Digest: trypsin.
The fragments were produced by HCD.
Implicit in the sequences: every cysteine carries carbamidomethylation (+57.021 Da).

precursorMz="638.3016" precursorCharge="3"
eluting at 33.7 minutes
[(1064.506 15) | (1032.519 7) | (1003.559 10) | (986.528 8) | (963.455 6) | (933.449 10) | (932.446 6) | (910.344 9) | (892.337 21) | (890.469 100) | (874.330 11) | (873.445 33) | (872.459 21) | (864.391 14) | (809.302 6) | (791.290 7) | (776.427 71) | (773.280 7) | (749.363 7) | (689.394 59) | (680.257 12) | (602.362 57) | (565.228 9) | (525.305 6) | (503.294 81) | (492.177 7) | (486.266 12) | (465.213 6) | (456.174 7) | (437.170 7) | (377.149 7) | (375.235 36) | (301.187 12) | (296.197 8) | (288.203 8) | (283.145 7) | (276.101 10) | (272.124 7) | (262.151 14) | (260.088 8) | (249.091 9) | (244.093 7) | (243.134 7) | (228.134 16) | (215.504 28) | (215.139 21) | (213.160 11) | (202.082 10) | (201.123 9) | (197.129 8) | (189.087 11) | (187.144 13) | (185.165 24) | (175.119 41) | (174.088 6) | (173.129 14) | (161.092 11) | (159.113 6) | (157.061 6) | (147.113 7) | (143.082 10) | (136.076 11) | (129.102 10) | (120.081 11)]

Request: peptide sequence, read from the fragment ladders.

Since the precursor at m/z 638.3016 has charge 3+, its neutral mass is 1911.883 Da.

y ions, from the C-terminus, starting at water plus a proton (19.018):
y1 175.119: +156.101 = R
y2 288.203: +113.084 = L/I
y3 375.235: +87.032 = S
y4 503.294: +128.059 = Q
y5 602.362: +99.068 = V
y6 689.394: +87.032 = S
y7 776.427: +87.033 = S
y8 890.469: +114.042 = N
y9 1003.559: +113.090 = L/I
Between the last y ion and the whole peptide (MH+): 909.33 = residues not identified by this step

b-ion series, N-terminus onward, starting at 1.007 (a proton):
b2 189.087: +188.080 = a gap that may be G + M, or S + T (this step gives no order)
b4 437.170: +248.083 = a gap that may be M(+15.99) + T (this step gives no order)
b5 565.228: +128.058 = Q
b6 680.257: +115.029 = D
b7 809.302: +129.045 = E
b8 910.344: +101.042 = T

These steps get as far as [188.080][248.083]QDETLNSSVQSLR, leaving the gaps open. Each L may be isoleucine.

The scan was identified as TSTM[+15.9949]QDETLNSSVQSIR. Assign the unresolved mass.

188.080: TS, 188.080 by calculation
248.083: TM[+15.9949], 248.083 by calculation
Its calculated mass is 1911.884 Da, and the precursor gives 1911.883.

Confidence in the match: 99%
Ions assigned: y8 at 890.469, y4 at 503.294, y7 at 776.427, y6 at 689.394, y5 at 602.362, y1 at 175.119, y3 at 375.235, y8-NH3 at 873.445, b8-H2O at 892.337, int TL at 215.139, y8-H2O at 872.459, int LN at 228.134, int SI-CO at 173.129, int TL-CO at 187.144, b6 at 680.257, y4-NH3 at 486.266, a2 at 161.092, b2 at 189.087, int NS at 202.082, int M[+15.9949]Q at 276.101, y9 at 1003.559, b8 at 910.344, int TM[+15.9949] at 249.091, int SI at 201.123, b5 at 565.228, y2 at 288.203, int TL-H2O at 197.129, y9-NH3 at 986.528, b3-H2O at 272.124, b4 at 437.170, int TM[+15.9949]QD at 492.177, int QD at 244.093, int TM[+15.9949]Q at 377.149, b7-H2O at 791.290, b7 at 809.302, int NS-CO at 174.088